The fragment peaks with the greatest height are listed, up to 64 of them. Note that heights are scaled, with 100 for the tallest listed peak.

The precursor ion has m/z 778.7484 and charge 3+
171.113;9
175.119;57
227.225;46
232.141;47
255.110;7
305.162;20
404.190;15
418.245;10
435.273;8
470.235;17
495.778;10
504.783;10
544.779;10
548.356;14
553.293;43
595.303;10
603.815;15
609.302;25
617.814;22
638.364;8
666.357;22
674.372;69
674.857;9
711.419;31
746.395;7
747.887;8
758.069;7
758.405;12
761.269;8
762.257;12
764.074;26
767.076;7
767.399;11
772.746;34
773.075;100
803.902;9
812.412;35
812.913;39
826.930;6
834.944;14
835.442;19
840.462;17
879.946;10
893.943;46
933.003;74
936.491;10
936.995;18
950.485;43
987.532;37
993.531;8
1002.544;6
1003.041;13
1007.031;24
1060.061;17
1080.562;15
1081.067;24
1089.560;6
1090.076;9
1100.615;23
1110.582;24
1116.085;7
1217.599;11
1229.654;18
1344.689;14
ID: PTDRPVPARDEIFEYIIFR - 0.99
Matched intensity: 77%
Backbone bonds with an ion: 14 of 18
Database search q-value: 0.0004
Species: Danio rerio
Stretches of unproven order: T2-D3, P5-V6, P7-R9
Peak identities:
precursor-NH3^3: 773.075
y15^2: 933.003
y16^3: 674.372
y1: 175.119
b15^2: 893.943
b16^2: 950.485
b10^2: 553.293
b14^2 13C: 812.913
y7: 987.532
b14^2: 812.412
precursor-H2O^3: 772.746
y5: 711.419
b11-NH3^2: 609.302
y18-NH3^2: 1110.582
b17^2: 1007.031
b18^2 13C: 1081.067
y8: 1100.615
b11^2: 617.814
b6: 666.357
y2-NH3: 305.162
y13^2 13C: 835.442
y9: 1229.654
y6: 840.462
b4: 470.235
y17-NH3^2: 1060.061
b18^2: 1080.562
y13^2: 834.944
y10: 1344.689
y4: 548.356
y16-NH3^2 13C: 1003.041
b11-NH3: 1217.599
b9^2: 495.778
y3-NH3: 418.245
b10-NH3^2: 544.779
a2: 171.113
b14-NH3^2: 803.902
y3: 435.273
b13^2: 747.887
a6: 638.364
y18^3: 746.395
y16-NH3^2: 1002.544

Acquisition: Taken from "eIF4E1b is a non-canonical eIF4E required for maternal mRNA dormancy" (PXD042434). The sample originates from Danio rerio. Digestion: trypsin. Acquired with HCD fragmentation.